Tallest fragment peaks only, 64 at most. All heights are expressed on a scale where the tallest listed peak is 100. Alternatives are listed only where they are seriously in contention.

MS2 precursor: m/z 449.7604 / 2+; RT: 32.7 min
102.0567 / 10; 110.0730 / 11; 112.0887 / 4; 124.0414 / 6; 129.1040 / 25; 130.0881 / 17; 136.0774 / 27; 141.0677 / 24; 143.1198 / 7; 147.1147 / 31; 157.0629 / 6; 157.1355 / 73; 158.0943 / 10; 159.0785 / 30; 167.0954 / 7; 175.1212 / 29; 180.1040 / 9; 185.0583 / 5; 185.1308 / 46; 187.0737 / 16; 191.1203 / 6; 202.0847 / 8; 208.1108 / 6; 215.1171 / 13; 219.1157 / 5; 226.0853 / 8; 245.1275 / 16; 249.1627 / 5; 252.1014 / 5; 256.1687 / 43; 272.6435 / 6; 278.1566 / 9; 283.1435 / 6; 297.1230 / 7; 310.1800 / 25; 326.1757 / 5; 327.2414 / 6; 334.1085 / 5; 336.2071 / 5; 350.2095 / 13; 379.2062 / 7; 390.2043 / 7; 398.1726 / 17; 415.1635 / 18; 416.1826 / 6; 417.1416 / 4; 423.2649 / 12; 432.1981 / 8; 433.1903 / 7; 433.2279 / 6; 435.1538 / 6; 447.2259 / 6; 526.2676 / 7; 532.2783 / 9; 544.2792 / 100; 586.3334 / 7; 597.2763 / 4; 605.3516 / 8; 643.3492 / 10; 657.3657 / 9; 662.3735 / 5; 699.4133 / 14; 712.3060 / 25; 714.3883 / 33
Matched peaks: 147.1147 is y1 +K | 390.2043 is y4 +GAD | 447.2259 is y5 +G | 544.2792 is y6 +P | 272.6435 is y6++ | 643.3492 is y7 +V | 714.3883 is y8 +A | 185.1308 is b2 +AI | 256.1687 is b3 +A | 129.1040 is y1-H2O | 130.0881 is y1-NH3 | 526.2676 is y6-H2O | 157.1355 is a2 | 159.0785 is int(AD-CO) | 187.0737 is int(AD) | 283.1435 is int(PGGA) | 398.1726 is int(PGGAD)
Sequences that fit:
1) AIAVPGGADK | 99%
PTMs: none
Molecular formula: C39H67N11O13
Calculated monoisotopic mass: 897.4920 Da
Matched intensity: 51%
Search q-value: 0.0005
Residues the ladder does not order: A1-I2, G7-D9

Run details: The sample: material: bacterial cells; medium: meat simulation medium; time: exponential growth phase. Proteins were digested with trypsin. Mass spectrometer: Q Exactive HF-X. Fragmentation method: HCD.